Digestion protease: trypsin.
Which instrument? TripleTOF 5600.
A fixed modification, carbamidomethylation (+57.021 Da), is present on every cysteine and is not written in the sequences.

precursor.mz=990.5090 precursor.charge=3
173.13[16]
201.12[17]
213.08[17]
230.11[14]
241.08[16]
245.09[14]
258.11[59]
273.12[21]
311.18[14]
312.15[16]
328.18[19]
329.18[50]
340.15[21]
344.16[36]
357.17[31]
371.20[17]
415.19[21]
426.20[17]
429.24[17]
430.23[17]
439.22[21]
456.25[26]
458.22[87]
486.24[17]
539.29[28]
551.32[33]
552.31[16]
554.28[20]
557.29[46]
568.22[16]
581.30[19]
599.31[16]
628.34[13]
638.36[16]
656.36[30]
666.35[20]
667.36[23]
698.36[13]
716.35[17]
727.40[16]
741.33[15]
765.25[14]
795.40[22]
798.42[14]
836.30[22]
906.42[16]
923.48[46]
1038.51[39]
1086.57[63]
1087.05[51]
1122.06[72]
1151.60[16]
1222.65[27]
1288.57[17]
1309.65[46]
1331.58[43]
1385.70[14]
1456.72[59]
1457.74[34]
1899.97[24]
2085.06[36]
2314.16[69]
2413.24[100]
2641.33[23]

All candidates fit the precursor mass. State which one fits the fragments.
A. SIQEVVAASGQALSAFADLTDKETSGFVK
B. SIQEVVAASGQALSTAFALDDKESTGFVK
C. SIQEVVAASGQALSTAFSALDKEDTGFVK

Answer C: SIQEVVAASGQALSTAFSALDKEDTGFVK. Counting the matched b and y ions gives 15 for A, 18 for B and 23 for C.

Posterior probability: 99%
Assignments: 2413.24 = y24; 458.22 = b4; 1122.06 = y22²⁺; 2314.16 = y23; 1086.57 = y21²⁺; 1456.72 = y13; 258.11 = int(QE); 329.18 = b3; 923.48 = y8; 557.29 = b5; 1309.65 = y12; 1038.51 = y9; 344.16 = int(ASGQ); 2085.06 = y20; 551.32 = y5; 357.17 = int(QEV); 656.36 = b6; 539.29 = b5-H2O; 1222.65 = y11; 1899.97 = y18; 2641.33 = y26; 795.40 = y7; 273.12 = int(SGQ); 666.35 = y6; 430.23 = a4; 201.12 = b2; 1151.60 = y10; 173.13 = a2; 312.15 = b3-NH3; 638.36 = b6-H2O; 727.40 = b7; 230.11 = int(AAS); 311.18 = b3-H2O; 798.42 = b8